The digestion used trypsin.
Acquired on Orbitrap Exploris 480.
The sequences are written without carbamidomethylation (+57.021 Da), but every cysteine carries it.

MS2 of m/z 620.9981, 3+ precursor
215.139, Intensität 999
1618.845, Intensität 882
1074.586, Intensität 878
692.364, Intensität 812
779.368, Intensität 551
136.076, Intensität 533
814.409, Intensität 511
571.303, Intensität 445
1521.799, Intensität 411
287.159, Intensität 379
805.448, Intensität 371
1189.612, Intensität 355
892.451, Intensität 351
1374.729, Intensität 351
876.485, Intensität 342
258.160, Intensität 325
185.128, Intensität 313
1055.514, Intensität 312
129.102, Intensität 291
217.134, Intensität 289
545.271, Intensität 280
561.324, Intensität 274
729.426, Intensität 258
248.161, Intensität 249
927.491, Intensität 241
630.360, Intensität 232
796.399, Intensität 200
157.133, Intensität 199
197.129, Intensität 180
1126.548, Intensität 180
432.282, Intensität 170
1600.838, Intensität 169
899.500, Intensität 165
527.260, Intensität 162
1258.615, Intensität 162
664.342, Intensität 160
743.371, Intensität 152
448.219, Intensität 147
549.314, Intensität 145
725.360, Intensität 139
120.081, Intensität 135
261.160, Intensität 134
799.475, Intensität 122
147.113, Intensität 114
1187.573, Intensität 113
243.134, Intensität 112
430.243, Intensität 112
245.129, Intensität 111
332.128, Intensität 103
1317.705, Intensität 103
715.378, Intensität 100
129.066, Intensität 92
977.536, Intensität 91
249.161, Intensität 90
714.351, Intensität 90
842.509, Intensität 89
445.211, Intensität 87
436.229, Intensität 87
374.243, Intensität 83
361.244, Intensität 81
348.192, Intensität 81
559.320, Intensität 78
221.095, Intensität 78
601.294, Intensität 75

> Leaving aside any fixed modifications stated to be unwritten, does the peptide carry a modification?
Modifications to report: none.

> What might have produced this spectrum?
EIPFGKDPTAIMEAITK
Probability: 99%

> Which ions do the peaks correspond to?
147.11 y1; 248.16 y2; 361.24 y3; 432.28 y4; 561.32 y5; 692.36 y6; 805.45 y7; 876.49 y8; 977.54 y9; 1074.59 y10; 1189.61 y11; 1317.71 y12; 1374.73 y13; 1521.80 y14; 1618.85 y15; 243.13 b2; 129.10 y1-H2O; 1600.84 y15-H2O; 215.14 a2; 157.13 int. AI-CO; 185.13 int. AI; 217.13 int. PF-CO; 245.13 int. PF; 332.13 int. MEA; 430.24 int. PFGK; 445.21 int. AIME; 448.22 int. FGKD; 545.27 int. PFGKD; 120.08 Imm-F